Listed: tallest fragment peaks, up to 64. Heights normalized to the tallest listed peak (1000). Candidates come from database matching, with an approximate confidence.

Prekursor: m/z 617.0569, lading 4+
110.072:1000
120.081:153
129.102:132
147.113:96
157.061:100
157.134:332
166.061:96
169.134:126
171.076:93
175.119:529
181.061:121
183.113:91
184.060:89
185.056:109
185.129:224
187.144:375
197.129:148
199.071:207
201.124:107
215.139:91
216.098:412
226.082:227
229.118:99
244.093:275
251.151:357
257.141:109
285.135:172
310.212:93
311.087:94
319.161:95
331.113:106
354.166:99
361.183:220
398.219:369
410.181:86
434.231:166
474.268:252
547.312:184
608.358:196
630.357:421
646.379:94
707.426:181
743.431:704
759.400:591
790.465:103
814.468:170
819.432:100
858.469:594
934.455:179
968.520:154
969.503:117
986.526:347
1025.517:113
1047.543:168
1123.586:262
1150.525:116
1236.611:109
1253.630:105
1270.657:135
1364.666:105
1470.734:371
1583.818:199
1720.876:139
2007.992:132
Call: NETLDATHLAEFHQVEGVIADR
Conf.: 99%
Theoretical neutral mass: 2464.1983 Da
Intensity explained: 64%
Observed mass: 2464.198 Da
Order not fixed by the main ion series: N1-E2, T3-L4, D5-T7, A10-E11, G17-V18, A20-D21
What each peak is:
110.072:1000 immonium H
120.081:153 immonium F
129.102:132 ?
147.113:96 ?
157.061:100 ?
157.134:332 internal LA-CO
166.061:96 ?
169.134:126 ?
171.076:93 ?
175.119:529 y1
181.061:121 ?
183.113:91 ?
184.060:89 ?
185.056:109 ?
185.129:224 internal LA
187.144:375 internal TL-CO
197.129:148 internal TL-H2O
199.071:207 ?
201.124:107 internal LD-CO
215.139:91 internal TL
216.098:412 a2
226.082:227 b2-H2O
229.118:99 internal LD
244.093:275 b2
251.151:357 internal HL
257.141:109 internal FH-CO
285.135:172 internal FH
310.212:93 ?
311.087:94 ?
319.161:95 ?
331.113:106 ?
354.166:99 ?
361.183:220 y3
398.219:369 ?
410.181:86 ?
434.231:166 ?
474.268:252 y4
547.312:184 ?
608.358:196 ?
630.357:421 y6
646.379:94 ?
707.426:181 ?
743.431:704 ?
759.400:591 y7
790.465:103 ?
814.468:170 ?
819.432:100 ?
858.469:594 y8
934.455:179 ?
968.520:154 y9-H2O
969.503:117 y9-NH3
986.526:347 y9
1025.517:113 ?
1047.543:168 ?
1123.586:262 y10
1150.525:116 ?
1236.611:109 ?
1253.630:105 y11-NH3
1270.657:135 y11
1364.666:105 ?
1470.734:371 y13
1583.818:199 y14
1720.876:139 y15
2007.992:132 y18

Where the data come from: Species listed for the study: Spodoptera frugiperda and Trichoplusia ni. The sample: strain: Sf21; material: cells; extract: tryptic peptides, high pH reversed-phase prefractionated; method: MaxQuant Andromeda peak list, HCD FTMS. The protease used was trypsin. Fragment m/z values are singly charged equivalents where a charge could be assigned, and as recorded otherwise.